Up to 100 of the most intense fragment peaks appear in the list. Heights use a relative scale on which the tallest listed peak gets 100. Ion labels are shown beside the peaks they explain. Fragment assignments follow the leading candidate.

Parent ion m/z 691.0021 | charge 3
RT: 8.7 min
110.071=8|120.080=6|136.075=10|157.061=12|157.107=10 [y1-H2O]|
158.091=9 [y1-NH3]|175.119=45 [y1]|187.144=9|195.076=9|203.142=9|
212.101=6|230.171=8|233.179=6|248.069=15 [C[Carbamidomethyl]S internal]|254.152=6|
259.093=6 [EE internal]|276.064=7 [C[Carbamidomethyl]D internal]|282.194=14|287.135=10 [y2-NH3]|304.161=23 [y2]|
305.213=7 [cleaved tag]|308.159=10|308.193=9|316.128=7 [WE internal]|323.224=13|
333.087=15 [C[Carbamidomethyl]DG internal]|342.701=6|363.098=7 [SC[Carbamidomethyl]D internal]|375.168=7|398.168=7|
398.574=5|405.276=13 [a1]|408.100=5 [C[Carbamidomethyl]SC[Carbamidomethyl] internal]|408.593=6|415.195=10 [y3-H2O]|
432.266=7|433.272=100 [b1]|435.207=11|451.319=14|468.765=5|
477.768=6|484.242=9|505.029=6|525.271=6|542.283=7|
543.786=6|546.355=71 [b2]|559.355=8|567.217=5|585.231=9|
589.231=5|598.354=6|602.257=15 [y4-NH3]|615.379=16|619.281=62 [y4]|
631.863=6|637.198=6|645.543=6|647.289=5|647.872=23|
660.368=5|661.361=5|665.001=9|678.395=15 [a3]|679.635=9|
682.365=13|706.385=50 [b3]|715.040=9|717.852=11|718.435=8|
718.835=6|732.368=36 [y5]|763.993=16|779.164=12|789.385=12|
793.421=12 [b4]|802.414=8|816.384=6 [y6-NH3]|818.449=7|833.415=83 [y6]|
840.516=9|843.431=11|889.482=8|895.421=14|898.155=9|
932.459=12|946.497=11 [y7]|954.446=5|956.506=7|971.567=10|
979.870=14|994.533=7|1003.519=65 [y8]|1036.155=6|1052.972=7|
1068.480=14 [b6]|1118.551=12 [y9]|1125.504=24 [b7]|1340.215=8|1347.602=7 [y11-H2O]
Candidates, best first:
  [TMTpro]-QIC[Carbamidomethyl]SC[Carbamidomethyl]DGLTIWEER (near certain)
Mods: a TMTpro tag on the N-terminus, carbamidomethylation on C3 and carbamidomethylation on C5
Formula: C81[13C]7H140N22[15N]2O29S2
Matched intensity: 57%
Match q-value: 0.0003
Protein match: Copper chaperone for superoxide dismutase (CCS, O14618)
Location: 242-255
Organism: Homo sapiens

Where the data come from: The sample was sourced from Homo sapiens. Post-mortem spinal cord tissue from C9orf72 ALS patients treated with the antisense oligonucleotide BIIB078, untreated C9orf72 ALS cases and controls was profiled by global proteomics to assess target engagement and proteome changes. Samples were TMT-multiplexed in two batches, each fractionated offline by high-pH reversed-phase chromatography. Urea lysis, LysC/trypsin digestion, HLB desalting, TMT labelling with a pooled internal standard per batch, high-pH reversed-phase offline fractionation, nano C18 180-min gradient, data-dependent HCD MS/MS on Orbitrap Astral. Conditions of this sample: run type: fraction series; material: spinal cord tissue; extract: high-pH reversed-phase peptide fraction; fraction: 62. The peptides come from proteins digested with trypsin. Measured on Orbitrap Astral (HCD).